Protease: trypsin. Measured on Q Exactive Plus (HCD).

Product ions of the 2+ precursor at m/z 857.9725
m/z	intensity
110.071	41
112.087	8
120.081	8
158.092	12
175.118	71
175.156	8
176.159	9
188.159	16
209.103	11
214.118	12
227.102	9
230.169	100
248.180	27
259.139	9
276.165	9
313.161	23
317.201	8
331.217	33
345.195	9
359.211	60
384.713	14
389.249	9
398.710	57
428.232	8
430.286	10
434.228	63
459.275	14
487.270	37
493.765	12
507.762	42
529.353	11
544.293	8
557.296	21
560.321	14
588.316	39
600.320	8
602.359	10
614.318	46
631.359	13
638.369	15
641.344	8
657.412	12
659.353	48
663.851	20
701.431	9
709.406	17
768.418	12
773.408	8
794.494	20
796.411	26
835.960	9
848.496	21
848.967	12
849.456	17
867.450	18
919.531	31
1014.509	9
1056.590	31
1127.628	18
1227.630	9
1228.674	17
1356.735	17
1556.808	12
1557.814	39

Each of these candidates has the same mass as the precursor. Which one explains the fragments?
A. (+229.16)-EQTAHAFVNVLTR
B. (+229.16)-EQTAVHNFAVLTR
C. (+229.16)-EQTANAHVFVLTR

Option A: (+229.16)-EQTAHAFVNVLTR. Tally of matched b and y ions: 24 for A, 14 for B and 15 for C.

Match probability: 0.99
Peak identities: 110.071 imm(H), 112.087 imm(R-NH3), 120.081 imm(F), 158.092 y1-NH3, 175.118 y1, 209.103 AH internal, 214.118 VN internal, 230.169 whole tag, 259.139 y2-NH3, 276.165 y2, 331.217 a1, 359.211 b1, 389.249 y3, 434.228 b6^2+, 459.275 a2, 487.270 b2, 507.762 b7^2+, 557.296 b8^2+, 560.321 a3, 588.316 b3, 602.359 y5, 614.318 b9^2+, 631.359 a4, 641.344 b4-H2O, 659.353 b4, 663.851 b10^2+, 701.431 y6, 768.418 a5, 796.411 b5, 848.496 y7, 848.967 precursor-H2O^2+, 849.456 precursor-NH3^2+, 867.450 b6, 919.531 y8, 1014.509 b7, 1056.590 y9, 1127.628 y10, 1227.630 b9, 1228.674 y11, 1356.735 y12